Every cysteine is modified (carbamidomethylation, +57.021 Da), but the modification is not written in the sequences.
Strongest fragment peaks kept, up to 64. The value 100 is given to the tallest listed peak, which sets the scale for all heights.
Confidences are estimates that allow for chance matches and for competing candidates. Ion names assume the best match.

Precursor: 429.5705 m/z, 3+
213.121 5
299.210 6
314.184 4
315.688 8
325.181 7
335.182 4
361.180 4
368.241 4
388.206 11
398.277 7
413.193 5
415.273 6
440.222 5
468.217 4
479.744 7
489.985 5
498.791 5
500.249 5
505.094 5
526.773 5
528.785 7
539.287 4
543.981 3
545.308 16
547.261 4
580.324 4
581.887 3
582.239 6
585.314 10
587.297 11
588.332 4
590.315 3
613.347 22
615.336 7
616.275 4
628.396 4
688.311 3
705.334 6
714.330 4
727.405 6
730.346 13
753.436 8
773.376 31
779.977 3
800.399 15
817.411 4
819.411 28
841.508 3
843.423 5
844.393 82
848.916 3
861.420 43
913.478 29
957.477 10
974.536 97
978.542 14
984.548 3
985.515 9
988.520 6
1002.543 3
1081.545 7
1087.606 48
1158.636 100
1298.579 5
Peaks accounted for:
361.180	y3
315.688	y5²⁺
861.420	y7
974.536	y8
1087.606	y9
1158.636	y10
615.336	y11²⁺
500.249	y4-NH3
613.347	y5-NH3
773.376	y6-NH3
843.423	y7-H2O
844.393	y7-NH3
957.477	y8-NH3
ID: GAALIACLRADR, near certain
Elemental formula: C53H95N19O16S; Monoisotopic mass: 1285.6925 Da; Mass error: -2.2 ppm; Residues the ladder does not order: A6-C7, L8-R9, A10-R12

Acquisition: Cleaved with trypsin. Which instrument? timsTOF Pro.